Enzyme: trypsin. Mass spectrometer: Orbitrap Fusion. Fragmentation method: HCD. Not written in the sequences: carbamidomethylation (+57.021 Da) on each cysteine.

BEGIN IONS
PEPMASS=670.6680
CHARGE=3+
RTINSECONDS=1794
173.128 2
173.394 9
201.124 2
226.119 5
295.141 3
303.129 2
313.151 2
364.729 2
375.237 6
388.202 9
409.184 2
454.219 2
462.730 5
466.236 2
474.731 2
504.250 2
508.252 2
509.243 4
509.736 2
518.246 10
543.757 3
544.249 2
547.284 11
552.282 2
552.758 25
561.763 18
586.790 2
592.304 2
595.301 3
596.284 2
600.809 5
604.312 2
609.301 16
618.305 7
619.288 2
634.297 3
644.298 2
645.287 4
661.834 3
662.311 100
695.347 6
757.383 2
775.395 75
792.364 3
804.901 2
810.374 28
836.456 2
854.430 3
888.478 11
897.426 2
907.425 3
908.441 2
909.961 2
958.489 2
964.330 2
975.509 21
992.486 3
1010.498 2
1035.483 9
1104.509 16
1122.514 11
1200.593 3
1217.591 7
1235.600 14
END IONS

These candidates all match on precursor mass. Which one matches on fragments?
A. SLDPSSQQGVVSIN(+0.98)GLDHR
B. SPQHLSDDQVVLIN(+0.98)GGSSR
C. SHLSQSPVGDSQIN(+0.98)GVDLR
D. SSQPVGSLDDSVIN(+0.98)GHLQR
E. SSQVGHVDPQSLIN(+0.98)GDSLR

E, namely SSQVGHVDPQSLIN(+0.98)GDSLR. Number of matched b and y ions: 1 for A, 1 for B, 0 for C, 2 for D and 23 for E.

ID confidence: 99%
Labelled peaks: 375.237 y3, 547.284 y5, 662.311 y6, 775.395 y7, 388.202 y7++, 888.478 y8, 975.509 y9, 552.282 y10++, 600.809 y11++, 804.901 y15++, 854.430 y16++, 303.129 b3, 596.284 b6, 695.347 b7, 810.374 b8, 907.425 b9, 454.219 b9++, 1035.483 b10, 518.246 b10++, 1122.514 b11, 561.763 b11++, 1235.600 b12, 618.305 b12++, 644.298 y6-H2O, 645.287 y6-NH3, 757.383 y7-H2O, 958.489 y9-NH3, 592.304 y11-NH3++, 909.961 y17-NH3++, 792.364 b8-H2O, 509.243 b10-H2O++, 509.736 b10-NH3++, 1104.509 b11-H2O, 552.758 b11-H2O++, 1217.591 b12-H2O, 609.301 b12-H2O++, 173.128 int(SL-CO), 201.124 int(SL), 226.119 int(PQ), 295.141 int(PQS-H2O), 313.151 int(PQS), 409.184 int(GHVD)